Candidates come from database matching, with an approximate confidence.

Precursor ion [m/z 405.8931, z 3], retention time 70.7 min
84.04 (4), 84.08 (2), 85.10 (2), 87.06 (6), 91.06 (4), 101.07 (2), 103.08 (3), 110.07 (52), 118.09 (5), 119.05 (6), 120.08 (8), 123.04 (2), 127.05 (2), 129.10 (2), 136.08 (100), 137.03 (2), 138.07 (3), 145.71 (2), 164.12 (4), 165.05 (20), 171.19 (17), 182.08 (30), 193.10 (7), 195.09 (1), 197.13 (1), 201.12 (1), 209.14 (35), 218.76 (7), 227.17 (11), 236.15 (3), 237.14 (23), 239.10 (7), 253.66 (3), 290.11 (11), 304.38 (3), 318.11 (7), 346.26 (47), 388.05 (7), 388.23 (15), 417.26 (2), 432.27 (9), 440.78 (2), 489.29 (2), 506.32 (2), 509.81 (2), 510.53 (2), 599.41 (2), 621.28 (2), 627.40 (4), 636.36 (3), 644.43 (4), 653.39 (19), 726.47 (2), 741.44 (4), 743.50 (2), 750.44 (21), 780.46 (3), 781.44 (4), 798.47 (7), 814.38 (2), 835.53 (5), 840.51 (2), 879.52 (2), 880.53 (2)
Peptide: HVIRFPLNGY
Confidence: 0.99
Modified residues: none; Theoretical neutral mass: 1214.6560 Da; Error: +1.2 ppm; Bond coverage: 7 of 9; Measured neutral mass: 1214.657 Da
Peak annotations: 182.08 = y1; 239.10 = y2; 237.14 = b2; 506.32 = b4; 253.66 = b4²⁺; 653.39 = b5; 750.44 = b6; 432.27 = b7²⁺; 489.29 = b8²⁺; 636.36 = b5-NH3; 209.14 = a2; 417.26 = internal-IRF; 87.06 = imm N; 110.07 = imm H; 120.08 = imm F; 136.08 = imm Y

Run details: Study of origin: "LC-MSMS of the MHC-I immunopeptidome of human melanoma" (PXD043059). Sample from Homo sapiens. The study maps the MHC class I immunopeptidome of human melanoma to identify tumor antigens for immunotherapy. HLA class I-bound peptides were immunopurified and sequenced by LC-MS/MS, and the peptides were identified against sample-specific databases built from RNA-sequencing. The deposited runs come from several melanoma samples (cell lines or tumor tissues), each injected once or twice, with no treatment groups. Recorded for this sample: extract: MHC class I immunoprecipitated peptides. A protease was not used on the sample before the peptides were measured. MS instrument: orbitrap.